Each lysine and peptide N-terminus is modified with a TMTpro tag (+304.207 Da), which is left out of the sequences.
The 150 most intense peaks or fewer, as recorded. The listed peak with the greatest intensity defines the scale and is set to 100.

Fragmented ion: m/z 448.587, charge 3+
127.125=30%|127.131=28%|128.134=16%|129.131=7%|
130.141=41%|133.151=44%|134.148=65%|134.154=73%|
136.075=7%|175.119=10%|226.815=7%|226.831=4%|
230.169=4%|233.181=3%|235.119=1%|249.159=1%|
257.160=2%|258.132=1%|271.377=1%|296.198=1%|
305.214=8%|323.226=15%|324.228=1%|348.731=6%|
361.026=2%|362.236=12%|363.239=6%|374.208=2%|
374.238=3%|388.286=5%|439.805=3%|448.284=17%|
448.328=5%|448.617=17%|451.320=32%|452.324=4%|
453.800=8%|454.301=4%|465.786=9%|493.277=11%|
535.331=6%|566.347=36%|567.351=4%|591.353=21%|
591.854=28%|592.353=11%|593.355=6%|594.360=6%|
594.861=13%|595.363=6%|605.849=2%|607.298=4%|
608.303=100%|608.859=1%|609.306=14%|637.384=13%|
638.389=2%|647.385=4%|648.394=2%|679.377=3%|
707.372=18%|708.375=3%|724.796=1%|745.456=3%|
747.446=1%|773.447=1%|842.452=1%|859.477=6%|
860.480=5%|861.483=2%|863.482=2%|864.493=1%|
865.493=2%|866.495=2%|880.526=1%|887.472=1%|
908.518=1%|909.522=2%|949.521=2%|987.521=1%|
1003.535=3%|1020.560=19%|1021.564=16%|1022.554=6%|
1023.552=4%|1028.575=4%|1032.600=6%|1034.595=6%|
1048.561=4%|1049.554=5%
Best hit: GMDVADK, 99%
Elemental formula: C45[13C]14H100N10[15N]4O18S
Share of listed intensity explained: 61%
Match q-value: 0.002
Assignments: 127.13 -> reporter ion, 127.13 -> reporter ion, 128.13 -> reporter ion, 129.13 -> reporter ion, 130.14 -> reporter ion, 133.15 -> reporter ion, 134.15 -> reporter ion, 134.15 -> reporter ion, 305.21 -> cleaved tag, 362.24 -> b1+, 363.24 -> b1+ 13C, 451.32 -> y1+, 452.32 -> y1+ 13C, 493.28 -> b2+, 566.35 -> y2+, 567.35 -> y2+ 13C, 608.30 -> b3+, 609.31 -> b3+ 13C, 637.38 -> y3+, 638.39 -> y3+ 13C, 679.38 -> a4+, 707.37 -> b4+, 708.38 -> b4+ 13C

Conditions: The protease used was trypsin. The spectra were recorded on Orbitrap Fusion Lumos.